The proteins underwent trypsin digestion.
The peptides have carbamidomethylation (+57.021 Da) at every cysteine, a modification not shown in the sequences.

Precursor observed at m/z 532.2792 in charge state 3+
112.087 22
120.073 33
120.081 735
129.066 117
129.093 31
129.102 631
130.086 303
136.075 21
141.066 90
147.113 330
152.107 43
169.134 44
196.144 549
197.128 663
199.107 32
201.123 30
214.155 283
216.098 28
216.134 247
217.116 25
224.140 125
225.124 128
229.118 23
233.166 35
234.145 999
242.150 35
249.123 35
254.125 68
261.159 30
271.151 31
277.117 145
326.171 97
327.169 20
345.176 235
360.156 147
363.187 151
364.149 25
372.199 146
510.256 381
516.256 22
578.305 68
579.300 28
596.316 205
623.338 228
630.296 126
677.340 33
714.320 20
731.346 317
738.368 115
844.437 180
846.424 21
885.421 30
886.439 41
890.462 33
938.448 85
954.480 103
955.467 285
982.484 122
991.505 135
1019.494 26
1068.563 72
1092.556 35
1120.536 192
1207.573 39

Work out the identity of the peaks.
147.113 y1 +K, 234.145 y2 +S, 363.187 y3 +E, 510.256 y4 +F, 623.338 y5 +I, 738.368 y6 +D, 982.484 y8 +PF, 677.340 y11++ +TNR, 242.150 b2 +QL, 129.102 y1-H2O, 130.086 y1-NH3, 216.134 y2-H2O, 217.116 y2-NH3, 345.176 y3-H2O, 224.140 b2-H2O, 225.124 b2-NH3, 326.171 b3-NH3, 596.316 b5-NH3, 954.480 b8-H2O, 955.467 b8-NH3, 214.155 a2, 201.123 int DI-CO, 216.098 int TN, 229.118 int DI, 233.166 int IF-CO, 249.123 int FE-CO, 261.159 int IF, 271.151 int NR, 277.117 int FE, 360.156 int PFD, 364.149 int FES, 372.199 int TNR, 516.256 int RPFD, 112.087 immonium R-NH3, 120.081 immonium F

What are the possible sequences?
QLTNRPFDIFESK, probability 99%

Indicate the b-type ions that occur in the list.
b2.